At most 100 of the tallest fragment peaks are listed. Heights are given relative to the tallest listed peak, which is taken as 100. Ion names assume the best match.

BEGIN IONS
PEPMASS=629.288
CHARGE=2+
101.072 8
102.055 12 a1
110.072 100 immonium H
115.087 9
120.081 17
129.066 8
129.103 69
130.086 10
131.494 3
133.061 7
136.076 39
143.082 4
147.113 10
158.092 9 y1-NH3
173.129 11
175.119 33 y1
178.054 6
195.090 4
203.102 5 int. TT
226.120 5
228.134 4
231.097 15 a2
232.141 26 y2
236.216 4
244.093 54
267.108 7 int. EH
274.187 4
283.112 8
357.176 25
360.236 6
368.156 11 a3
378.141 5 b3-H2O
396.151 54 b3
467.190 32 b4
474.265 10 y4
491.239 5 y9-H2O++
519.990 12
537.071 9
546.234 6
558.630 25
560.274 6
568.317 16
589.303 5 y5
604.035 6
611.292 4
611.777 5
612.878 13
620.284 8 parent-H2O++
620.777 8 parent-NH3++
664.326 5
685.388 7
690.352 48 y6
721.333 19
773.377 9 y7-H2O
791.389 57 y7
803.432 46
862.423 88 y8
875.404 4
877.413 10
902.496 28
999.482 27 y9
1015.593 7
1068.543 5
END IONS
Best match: [+42.0106]-SEHATTDLEGR
Chance of being right: 99%
Modified residues: acetylation on the N-terminus; Elemental formula: C50H80N16O22; Calculated mass: 1256.5633 Da; Intensity explained: 51%; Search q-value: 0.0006; Observed mass: 1256.561 Da; Order not fixed by the main ion series: S1-E2, L8-E9

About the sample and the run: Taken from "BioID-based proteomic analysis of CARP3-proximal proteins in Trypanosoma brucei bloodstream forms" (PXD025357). In terms of species, the sample is from Trypanosoma brucei. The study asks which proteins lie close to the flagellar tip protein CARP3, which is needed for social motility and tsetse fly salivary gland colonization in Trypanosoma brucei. Recorded for this sample: material: cells; time: bloodstream form. The protease used was trypsin. The mass spectrometer was Q Exactive. Fragments with a clear isotope pattern were recalculated as singly charged ions.